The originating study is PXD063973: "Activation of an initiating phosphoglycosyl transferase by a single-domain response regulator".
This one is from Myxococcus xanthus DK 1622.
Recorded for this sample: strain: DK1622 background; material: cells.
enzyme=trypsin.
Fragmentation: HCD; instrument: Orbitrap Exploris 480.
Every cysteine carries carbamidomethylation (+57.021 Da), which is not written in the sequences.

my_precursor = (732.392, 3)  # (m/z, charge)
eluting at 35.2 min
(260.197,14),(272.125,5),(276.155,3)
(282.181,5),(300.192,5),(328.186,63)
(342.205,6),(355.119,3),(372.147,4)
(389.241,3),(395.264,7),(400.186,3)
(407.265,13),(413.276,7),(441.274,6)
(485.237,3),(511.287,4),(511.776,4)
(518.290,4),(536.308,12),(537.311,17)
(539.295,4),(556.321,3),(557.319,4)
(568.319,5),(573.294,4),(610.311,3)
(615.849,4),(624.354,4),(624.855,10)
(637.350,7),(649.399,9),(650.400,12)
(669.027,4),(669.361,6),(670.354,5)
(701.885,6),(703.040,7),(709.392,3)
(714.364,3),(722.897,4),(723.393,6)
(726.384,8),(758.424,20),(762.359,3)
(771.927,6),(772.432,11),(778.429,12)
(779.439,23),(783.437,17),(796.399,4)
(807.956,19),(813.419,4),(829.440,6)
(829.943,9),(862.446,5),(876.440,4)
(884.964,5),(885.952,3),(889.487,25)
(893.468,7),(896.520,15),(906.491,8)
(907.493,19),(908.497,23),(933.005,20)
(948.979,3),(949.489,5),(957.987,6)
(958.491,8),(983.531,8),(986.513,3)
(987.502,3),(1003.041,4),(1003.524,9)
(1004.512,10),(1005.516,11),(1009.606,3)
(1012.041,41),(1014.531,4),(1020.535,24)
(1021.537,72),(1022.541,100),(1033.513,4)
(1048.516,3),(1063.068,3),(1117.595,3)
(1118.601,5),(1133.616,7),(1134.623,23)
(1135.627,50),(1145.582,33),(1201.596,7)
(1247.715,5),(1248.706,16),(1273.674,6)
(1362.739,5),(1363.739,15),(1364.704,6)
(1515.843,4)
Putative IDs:
1. ATGTSYVLEFERPLIELEK (almost certain, 99%)
PTMs: none | Monoisotopic mass: 2194.1522 Da | Explained intensity: 16% | Bond coverage: 10 of 18 | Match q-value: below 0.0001 | Taxon: Myxococcus xanthus | Observed mass: 2194.154 Da | Order not shown by the fragments: A1-T2, E9-I15, E18-K19
Marked peaks: y(2) 276.155, y(3) 389.241, b(5)-H2O 400.186, y(4) 518.290, y(11) 2+ 701.885, precursor-H2O 3+ 726.384, y(12) 2+ 758.424, y(13) 2+ 807.956, y(14) 2+ 889.487, y(15) 2+ 933.005, y(16) 2+ 983.531, y(17)-H2O 2+ 1003.041, y(17)-NH3 2+ 1003.524, y(17) 2+ 1012.041, y(12) 1515.843
Probable co-eluting peptide: VDLLNQEIEFLK (2+), giving y(2) 260.197, b(3) 328.186, y(3) 407.265, b(4) 441.274, y(4) 536.308, y(6) 778.429, y(7) 906.491, y(8) 1020.535, y(9) 1133.616